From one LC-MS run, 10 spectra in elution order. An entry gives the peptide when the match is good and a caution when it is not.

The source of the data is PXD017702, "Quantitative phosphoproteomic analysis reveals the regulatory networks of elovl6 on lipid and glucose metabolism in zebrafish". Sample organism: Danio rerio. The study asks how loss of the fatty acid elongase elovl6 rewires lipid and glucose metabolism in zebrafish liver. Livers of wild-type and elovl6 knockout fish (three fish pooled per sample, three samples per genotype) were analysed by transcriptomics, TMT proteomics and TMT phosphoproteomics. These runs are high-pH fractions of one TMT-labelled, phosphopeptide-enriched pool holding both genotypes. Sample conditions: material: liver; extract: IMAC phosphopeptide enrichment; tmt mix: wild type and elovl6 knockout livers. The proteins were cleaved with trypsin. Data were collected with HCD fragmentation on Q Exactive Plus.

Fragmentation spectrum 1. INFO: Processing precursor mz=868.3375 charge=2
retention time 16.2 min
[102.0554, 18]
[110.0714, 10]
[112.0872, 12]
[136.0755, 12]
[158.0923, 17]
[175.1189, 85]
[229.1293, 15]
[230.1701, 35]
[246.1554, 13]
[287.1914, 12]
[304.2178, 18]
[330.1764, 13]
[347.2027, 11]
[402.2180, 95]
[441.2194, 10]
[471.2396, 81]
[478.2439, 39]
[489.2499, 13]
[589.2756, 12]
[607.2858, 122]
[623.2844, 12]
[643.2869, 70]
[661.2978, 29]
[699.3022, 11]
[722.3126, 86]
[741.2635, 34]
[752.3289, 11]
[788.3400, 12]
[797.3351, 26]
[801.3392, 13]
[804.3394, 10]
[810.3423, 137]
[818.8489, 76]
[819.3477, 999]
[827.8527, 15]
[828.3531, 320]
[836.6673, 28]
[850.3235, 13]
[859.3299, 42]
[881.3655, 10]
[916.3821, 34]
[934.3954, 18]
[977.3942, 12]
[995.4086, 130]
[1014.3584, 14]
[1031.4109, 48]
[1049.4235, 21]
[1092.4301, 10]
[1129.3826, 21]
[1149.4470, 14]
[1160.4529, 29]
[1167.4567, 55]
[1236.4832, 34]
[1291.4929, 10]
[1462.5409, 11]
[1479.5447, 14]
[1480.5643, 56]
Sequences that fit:
- [TMT6plex]-GDS[Phospho]GDGTDDEMTAR, probability 0.99
Explained intensity: 71%; Bond coverage: 10 of 13; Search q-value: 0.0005
Peak identities:
  819.3477 precursor-98^2
  995.4086 y9
  607.2858 y5
  402.2180 b2
  722.3126 y6
  175.1189 y1
  471.2396 b3-98
  643.2869 b5-98
  1167.4567 y11
  1031.4109 b9-98
  859.3299 precursor-18^2
  478.2439 y4
  230.1701 intact tag
  741.2635 b5
  916.3821 b8-98
  1236.4832 y12-98
  1160.4529 b10-98
  1129.3826 b9
  102.0554 imm E
  158.0923 y1-17
  229.1293 y2-17
  1149.4470 y11-18
  1014.3584 b8
  330.1764 y3-17
  246.1554 y2
  977.3942 y9-18
  112.0872 imm R-17
  589.2756 y5-18
  287.1914 b1
  347.2027 y3
  1092.4301 y10-18
  1291.4929 b11-98

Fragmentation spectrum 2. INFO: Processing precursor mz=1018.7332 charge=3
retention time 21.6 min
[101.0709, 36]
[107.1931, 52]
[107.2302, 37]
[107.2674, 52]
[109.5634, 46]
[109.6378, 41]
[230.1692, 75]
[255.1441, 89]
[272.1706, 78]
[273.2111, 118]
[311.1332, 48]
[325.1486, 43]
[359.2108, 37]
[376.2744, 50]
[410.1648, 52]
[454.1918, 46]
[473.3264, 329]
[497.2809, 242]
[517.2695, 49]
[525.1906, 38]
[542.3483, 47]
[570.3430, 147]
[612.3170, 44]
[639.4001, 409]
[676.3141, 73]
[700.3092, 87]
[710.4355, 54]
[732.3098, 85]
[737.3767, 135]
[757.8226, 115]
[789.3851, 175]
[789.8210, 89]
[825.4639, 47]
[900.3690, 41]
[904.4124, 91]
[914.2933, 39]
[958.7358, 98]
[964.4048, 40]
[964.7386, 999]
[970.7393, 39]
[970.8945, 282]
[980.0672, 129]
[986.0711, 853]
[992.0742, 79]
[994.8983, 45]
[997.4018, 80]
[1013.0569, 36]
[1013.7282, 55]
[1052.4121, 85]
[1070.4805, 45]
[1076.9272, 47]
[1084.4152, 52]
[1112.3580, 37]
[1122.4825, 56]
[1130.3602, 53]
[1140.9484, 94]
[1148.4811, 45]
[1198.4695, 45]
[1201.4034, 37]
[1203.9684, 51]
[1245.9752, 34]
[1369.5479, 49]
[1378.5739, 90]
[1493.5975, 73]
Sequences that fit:
- [TMT6plex]-ETM[Oxidation]S[Phospho]EREEEDDTEEDDYEGPAPR, probability 0.65
- [TMT6plex]-ET[Phospho]M[Oxidation]SEREEEDDTEEDDYEGPAPR, probability 0.25
Peak identities (first sequence):
  986.0711 precursor-98^3
  497.2809 y5
  789.3851 y7
  1140.9484 y19^2
  904.4124 y8
  1378.5739 y12
  255.1441 y2-17
  789.8210 b11-98^2
  732.3098 b10-98^2
  997.4018 precursor-64^3
  272.1706 y2
  230.1692 intact tag
  1493.5975 y13
  676.3141 b4-98
  1084.4152 b16-98^2
  1148.4811 y10
  359.2108 b1
  1013.0569 precursor-17^3

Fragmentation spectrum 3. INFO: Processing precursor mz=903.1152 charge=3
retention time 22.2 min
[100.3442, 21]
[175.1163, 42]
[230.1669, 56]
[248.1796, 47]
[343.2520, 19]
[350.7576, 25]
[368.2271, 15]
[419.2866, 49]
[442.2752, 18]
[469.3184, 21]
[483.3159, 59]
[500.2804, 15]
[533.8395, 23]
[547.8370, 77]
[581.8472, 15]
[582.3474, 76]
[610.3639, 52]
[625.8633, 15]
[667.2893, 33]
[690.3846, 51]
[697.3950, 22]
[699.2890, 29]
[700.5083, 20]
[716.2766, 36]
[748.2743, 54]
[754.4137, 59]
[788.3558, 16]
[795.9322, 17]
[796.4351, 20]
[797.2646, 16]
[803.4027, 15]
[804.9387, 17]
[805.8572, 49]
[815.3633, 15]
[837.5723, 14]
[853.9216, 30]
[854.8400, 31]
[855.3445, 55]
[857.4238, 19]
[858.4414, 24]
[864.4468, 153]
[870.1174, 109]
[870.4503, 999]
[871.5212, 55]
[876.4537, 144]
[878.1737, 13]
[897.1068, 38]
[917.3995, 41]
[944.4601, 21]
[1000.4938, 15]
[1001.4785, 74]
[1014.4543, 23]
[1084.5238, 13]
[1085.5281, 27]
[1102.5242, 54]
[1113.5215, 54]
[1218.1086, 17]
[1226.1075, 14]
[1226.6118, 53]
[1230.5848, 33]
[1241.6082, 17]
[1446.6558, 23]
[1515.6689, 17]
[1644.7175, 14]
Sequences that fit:
- [TMT6plex]-LK[TMT6plex]HQES[Phospho]SEQTGSC[Carbamidomethyl]SPAGPIR, probability 0.98
Explained intensity: 63%; Bond coverage: 15 of 19; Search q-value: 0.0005
Peak identities:
  870.4503 precursor-98^3
  547.8370 b5^2
  582.3474 b6-98^2
  1001.4785 y10
  483.3159 b4^2
  754.4137 b9-98^2
  230.1669 intact tag
  1102.5242 y11
  610.3639 y6
  690.3846 b8-98^2
  419.2866 b3^2
  175.1163 y1
  897.1068 precursor-18^3
  1230.5848 y12
  853.9216 b10^2
  350.7576 b2^2
  1446.6558 y14
  697.3950 y7
  944.4601 y9
  700.5083 b2
  857.4238 y8
  343.2520 b1
  442.2752 y4
  1515.6689 y15-98
  804.9387 b10-98^2
  1218.1086 b19-98^2
  803.4027 b9^2
  625.8633 b7-98^2
  368.2271 y3-17
  1000.4938 b14-98^2
  1644.7175 y16-98
  837.5723 b3
  1084.5238 y11-18

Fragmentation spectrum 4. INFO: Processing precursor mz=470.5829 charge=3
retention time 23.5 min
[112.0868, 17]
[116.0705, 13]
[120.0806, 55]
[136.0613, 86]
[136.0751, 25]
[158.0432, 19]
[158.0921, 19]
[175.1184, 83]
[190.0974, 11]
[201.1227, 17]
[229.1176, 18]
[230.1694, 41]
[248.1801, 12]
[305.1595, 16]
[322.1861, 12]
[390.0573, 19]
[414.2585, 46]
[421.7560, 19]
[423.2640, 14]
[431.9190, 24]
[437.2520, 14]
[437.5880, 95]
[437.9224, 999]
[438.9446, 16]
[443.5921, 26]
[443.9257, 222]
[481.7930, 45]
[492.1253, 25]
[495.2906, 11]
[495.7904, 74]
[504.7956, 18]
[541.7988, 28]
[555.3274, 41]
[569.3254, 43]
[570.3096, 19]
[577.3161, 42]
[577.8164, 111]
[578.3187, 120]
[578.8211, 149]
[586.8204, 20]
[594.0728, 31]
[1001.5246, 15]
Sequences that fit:
- [TMT6plex]-GGGS[Phospho]K[TMT6plex]YFR, probability 0.99
Explained intensity: 53%; Bond coverage: 3 of 7; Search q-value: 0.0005
Peak identities:
  437.9224 precursor-98^3
  175.1184 y1
  495.7904 b6-98^2
  120.0806 imm F
  414.2585 b5-98^2
  569.3254 b7-98^2
  230.1694 intact tag
  136.0751 imm Y
  421.7560 y4^2
  158.0921 y1-17
  112.0868 imm R-17
  305.1595 y2-17
  322.1861 y2

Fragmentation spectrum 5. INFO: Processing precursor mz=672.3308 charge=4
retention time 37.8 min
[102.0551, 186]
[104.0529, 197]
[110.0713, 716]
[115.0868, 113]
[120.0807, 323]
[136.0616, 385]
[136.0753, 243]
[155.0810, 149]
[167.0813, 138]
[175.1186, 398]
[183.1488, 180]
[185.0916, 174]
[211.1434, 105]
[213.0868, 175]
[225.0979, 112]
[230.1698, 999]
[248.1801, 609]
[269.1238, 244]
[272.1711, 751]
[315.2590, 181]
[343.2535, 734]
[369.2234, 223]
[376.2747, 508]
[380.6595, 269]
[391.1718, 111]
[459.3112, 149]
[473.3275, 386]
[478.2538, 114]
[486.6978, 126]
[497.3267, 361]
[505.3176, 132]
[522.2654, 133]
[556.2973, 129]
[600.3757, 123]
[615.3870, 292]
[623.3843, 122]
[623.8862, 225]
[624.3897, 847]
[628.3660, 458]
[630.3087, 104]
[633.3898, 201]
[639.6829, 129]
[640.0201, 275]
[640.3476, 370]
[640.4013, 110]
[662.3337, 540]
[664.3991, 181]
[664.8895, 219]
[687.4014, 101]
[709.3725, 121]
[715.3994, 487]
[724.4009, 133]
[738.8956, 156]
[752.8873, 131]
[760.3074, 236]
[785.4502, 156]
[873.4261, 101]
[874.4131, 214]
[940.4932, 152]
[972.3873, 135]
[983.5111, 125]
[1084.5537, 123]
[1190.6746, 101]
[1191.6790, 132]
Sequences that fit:
- [TMT6plex]-IPGMSPGNPSLHSPIPDPSHS[Phospho]PR, probability 0.95
Explained intensity: 48%; Bond coverage: 11 of 22; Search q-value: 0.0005
Peak identities:
  230.1698 intact tag
  272.1711 y2
  343.2535 b1
  110.0713 imm H
  662.3337 y6-98
  715.3994 b5
  628.3660 b4
  175.1186 y1
  497.3267 b3
  380.6595 y6^2
  269.1238 internal PGN
  760.3074 y6
  874.4131 y8-98
  104.0529 imm M
  315.2590 a1
  972.3873 y8
  522.2654 internal PSLHS
  752.8873 b13^2
  486.6978 y8^2
  983.5111 b8
  600.3757 a4
  1084.5537 y10-98
  709.3725 b12^2
  478.2538 y4-98
  687.4014 a5

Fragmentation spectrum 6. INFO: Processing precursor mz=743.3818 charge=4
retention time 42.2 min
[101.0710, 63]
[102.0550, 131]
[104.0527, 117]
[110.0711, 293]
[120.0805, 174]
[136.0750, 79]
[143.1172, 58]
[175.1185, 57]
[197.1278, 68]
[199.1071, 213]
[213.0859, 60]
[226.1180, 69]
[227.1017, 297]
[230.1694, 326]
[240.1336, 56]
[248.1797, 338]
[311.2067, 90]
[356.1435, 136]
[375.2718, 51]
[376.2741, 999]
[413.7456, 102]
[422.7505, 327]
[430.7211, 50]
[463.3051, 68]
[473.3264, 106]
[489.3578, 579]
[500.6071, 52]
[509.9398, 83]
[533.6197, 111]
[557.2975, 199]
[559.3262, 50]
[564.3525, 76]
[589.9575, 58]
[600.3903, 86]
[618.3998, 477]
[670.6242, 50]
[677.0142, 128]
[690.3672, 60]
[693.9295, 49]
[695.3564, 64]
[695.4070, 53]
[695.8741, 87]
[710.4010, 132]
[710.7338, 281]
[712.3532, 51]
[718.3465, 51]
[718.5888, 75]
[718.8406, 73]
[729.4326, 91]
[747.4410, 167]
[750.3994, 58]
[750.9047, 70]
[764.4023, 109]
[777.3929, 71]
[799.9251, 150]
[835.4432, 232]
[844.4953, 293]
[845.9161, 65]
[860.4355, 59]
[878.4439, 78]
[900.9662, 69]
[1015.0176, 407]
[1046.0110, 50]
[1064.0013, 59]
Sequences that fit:
- [TMT6plex]-AVS[Phospho]VHEDSLLQHAAMLDPEELK[TMT6plex], probability 0.60
- [TMT6plex]-AVSVHEDS[Phospho]LLQHAAMLDPEELK[TMT6plex], probability 0.30
Peak identities (first sequence):
  376.2741 y1
  489.3578 y2
  618.3998 y3
  1015.0176 b17-98^2
  422.7505 y5^2
  230.1694 intact tag
  227.1017 internal PE
  110.0711 imm H
  844.4953 y5
  835.4432 b14-98^2
  199.1071 internal PE-28
  747.4410 y4
  799.9251 b13-98^2
  356.1435 internal PEE
  102.0550 imm E
  104.0527 imm M
  764.4023 b12-98^2
  413.7456 y5-18^2
  729.4326 y4-18
  695.8741 b11-98^2
  600.3903 y3-18
  900.9662 b15-98^2
  101.0710 imm Q
  213.0859 internal DP
  1064.0013 b17^2
  589.9575 b14^3

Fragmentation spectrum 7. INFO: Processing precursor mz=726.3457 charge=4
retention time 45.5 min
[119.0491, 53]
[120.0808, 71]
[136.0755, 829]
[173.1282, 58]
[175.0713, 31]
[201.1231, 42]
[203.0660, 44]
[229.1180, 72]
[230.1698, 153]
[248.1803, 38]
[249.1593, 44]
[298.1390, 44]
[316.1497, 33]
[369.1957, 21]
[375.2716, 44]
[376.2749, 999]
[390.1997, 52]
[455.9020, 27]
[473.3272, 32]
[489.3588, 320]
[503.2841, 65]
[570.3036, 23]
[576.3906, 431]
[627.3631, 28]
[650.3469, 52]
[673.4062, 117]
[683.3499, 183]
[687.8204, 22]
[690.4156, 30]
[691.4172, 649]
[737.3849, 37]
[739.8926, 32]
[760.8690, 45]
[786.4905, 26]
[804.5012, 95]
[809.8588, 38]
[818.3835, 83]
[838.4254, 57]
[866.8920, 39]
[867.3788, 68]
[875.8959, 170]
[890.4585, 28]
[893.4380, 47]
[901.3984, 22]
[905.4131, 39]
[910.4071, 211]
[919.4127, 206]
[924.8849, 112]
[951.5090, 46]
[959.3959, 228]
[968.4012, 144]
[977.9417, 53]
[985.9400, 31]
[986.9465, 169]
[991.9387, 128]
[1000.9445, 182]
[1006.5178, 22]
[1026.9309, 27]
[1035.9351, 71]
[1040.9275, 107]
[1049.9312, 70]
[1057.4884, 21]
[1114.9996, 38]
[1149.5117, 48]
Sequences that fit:
- [TMT6plex]-C[Carbamidomethyl]IFSS[Phospho]SINREDDDSYIDSLK[TMT6plex], probability 0.60
- [TMT6plex]-C[Carbamidomethyl]IFSSS[Phospho]INREDDDSYIDSLK[TMT6plex], probability 0.40
Peak identities (first sequence):
  376.2749 y1
  136.0755 imm Y
  691.4172 y4
  576.3906 y3
  489.3588 y2
  959.3959 b14-18^2
  919.4127 b14-98^2
  1000.9445 b15-98^2
  875.8959 b13-98^2
  230.1698 intact tag
  968.4012 b14^2
  673.4062 y4-18
  924.8849 b13^2
  1040.9275 b15-18^2
  804.5012 y5
  818.3835 b12-98^2
  229.1180 internal ID
  120.0808 imm F
  1049.9312 b15^2
  867.3788 b12^2
  503.2841 b2
  173.1282 internal SI-28
  390.1997 b1
  650.3469 b3
  893.4380 b6-98
  760.8690 b11-98^2
  203.0660 internal DS
  298.1390 internal IDS-18
  201.1231 internal SI
  809.8588 b11^2
  1114.9996 b17-98^2
  737.3849 b4
  316.1497 internal IDS
  175.0713 internal DS-28
  786.4905 y5-18
  687.8204 b9^2
  1006.5178 b7-98
  1057.4884 b16-98^2

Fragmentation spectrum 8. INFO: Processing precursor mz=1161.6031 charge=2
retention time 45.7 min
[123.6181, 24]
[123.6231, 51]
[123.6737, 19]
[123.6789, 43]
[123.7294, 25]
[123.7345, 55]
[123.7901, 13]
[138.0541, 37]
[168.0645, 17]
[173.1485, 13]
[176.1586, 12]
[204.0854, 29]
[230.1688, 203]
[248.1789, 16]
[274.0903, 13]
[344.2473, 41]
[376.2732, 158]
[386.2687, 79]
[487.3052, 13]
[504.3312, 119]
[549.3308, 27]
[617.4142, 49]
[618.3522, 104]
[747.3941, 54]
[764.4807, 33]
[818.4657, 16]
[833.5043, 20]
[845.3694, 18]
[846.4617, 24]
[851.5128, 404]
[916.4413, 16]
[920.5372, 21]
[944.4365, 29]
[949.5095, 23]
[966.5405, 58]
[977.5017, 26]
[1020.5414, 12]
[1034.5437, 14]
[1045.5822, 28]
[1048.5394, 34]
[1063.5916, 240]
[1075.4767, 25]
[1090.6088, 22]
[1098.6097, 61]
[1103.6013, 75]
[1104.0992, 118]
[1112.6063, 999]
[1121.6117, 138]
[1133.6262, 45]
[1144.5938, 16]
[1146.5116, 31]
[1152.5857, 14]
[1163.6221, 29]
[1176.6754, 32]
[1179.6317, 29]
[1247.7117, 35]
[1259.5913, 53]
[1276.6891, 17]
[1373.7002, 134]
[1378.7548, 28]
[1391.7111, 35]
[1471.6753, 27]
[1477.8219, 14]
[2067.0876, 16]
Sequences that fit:
- [TMT6plex]-RYS[Phospho]EVMALPDSFIQK[TMT6plex], probability 0.99
Explained intensity: 75%; Bond coverage: 13 of 14; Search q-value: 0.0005
Peak identities:
  1112.6063 precursor-98^2
  851.5128 y5
  1063.5916 y7
  230.1688 intact tag
  376.2732 y1
  1373.7002 b10-98
  504.3312 y2
  618.3522 b3-98
  386.2687 b1
  966.5405 y6
  747.3941 b4-98
  1259.5913 b8
  617.4142 y3
  1247.7117 y9
  1048.5394 b7-98
  764.4807 y4
  1176.6754 y8
  1146.5116 b7
  944.4365 b5
  1378.7548 y10
  1045.5822 y7-18
  1471.6753 b10
  549.3308 b2
  977.5017 b6-98
  1075.4767 b6
  846.4617 b5-98
  949.5095 y6-17
  833.5043 y5-18
  845.3694 b4
  916.4413 a5
  1477.8219 y11
  1152.5857 precursor-18^2
  487.3052 y2-17

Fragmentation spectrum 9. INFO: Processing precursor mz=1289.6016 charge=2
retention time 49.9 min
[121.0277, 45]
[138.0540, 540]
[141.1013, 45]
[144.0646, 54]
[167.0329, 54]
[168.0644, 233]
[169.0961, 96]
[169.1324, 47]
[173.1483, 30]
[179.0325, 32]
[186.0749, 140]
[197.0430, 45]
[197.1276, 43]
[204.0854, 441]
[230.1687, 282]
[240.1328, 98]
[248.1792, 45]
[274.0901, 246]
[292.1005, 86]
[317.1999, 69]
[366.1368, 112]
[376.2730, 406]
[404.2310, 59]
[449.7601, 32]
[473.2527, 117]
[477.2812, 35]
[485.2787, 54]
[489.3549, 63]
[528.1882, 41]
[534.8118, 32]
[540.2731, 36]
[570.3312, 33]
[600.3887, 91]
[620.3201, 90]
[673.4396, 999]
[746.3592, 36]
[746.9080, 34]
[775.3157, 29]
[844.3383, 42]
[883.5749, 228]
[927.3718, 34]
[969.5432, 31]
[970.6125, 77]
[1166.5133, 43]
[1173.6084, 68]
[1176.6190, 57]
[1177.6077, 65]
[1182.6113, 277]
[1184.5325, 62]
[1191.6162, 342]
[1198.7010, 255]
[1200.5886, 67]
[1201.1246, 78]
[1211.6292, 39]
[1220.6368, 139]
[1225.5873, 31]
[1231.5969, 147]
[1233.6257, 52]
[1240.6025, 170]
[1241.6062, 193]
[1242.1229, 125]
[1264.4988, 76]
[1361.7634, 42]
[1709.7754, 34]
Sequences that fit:
- [TMT6plex]-SSS[Phospho]FGS[Phospho]TSSYPMSPIPSIK[TMT6plex], probability 0.60
- [TMT6plex]-SSS[Phospho]FGSTSS[Phospho]YPMSPIPSIK[TMT6plex], probability 0.15
- [TMT6plex]-SSS[Phospho]FGSTS[Phospho]SYPMSPIPSIK[TMT6plex], probability 0.15
- [TMT6plex]-SSS[Phospho]FGST[Phospho]SSYPMSPIPSIK[TMT6plex], probability 0.05
Peak identities (first sequence):
  673.4396 y4
  376.2730 y1
  230.1687 intact tag
  1198.7010 y9
  883.5749 y6
  1240.6025 precursor-98^2
  473.2527 b3-98
  620.3201 b4-98
  970.6125 y7
  317.1999 b1
  489.3549 y2
  404.2310 b2
  1361.7634 y10
  844.3383 b6-98
  775.3157 b5

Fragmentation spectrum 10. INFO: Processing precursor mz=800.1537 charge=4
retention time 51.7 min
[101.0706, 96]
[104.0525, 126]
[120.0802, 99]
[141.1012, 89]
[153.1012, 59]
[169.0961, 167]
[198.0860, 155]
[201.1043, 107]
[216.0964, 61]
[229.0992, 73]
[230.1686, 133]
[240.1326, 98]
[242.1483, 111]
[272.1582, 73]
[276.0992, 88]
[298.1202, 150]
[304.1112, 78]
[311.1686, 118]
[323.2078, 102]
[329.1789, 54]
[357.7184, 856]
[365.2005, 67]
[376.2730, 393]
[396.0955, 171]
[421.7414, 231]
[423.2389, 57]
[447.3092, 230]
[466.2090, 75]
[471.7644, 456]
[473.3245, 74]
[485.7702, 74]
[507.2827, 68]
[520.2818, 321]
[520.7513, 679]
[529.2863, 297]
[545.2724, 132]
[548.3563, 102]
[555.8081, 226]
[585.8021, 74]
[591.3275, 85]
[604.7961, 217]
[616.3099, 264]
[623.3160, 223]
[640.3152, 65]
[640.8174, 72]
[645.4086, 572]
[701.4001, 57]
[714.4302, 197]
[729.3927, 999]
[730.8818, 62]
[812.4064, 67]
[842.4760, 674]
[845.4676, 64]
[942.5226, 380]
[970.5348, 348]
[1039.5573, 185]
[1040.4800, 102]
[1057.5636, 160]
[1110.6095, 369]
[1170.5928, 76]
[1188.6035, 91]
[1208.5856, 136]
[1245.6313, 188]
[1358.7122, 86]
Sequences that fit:
- [TMT6plex]-EADALLQSMGITSDVSAAPAPMS[Phospho]PTAK[TMT6plex], probability 0.99
Explained intensity: 85%; Bond coverage: 17 of 26; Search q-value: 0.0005
Peak identities:
  729.3927 b5
  357.7184 y5-98^2
  520.7513 y7^2
  842.4760 b6
  645.4086 y4
  471.7644 y7-98^2
  376.2730 y1
  942.5226 y7-98
  1110.6095 y9-98
  970.5348 b7
  616.3099 b4
  447.3092 y2
  555.8081 y9-98^2
  604.7961 y9^2
  714.4302 y5-98
  1245.6313 b10
  1039.5573 b8-18
  396.0955 internal PMS[Phospho]
  169.0961 internal AP
  1057.5636 b8
  198.0860 internal QS-18
  1208.5856 y9
  230.1686 intact tag
  545.2724 b3
  104.0525 imm M
  311.1686 internal AAPA
  242.1483 internal LQ
  201.1043 internal PM-28
  323.2078 y4^2
  548.3563 y3
  240.1326 internal AAP
  101.0706 imm Q
  1188.6035 b9
  141.1012 internal AP-28
  276.0992 internal SMG
  1358.7122 b11
  591.3275 y10-98^2
  304.1112 internal TSD
  1170.5928 b9-18
  229.0992 internal PM
  272.1582 internal GIT
  640.8174 y10^2 M+1
  507.2827 y8-98^2
  812.4064 y5
  640.3152 y10^2
  845.4676 y6-98
  216.0964 internal QS
  701.4001 a5
  423.2389 y6-98^2
  329.1789 internal LQS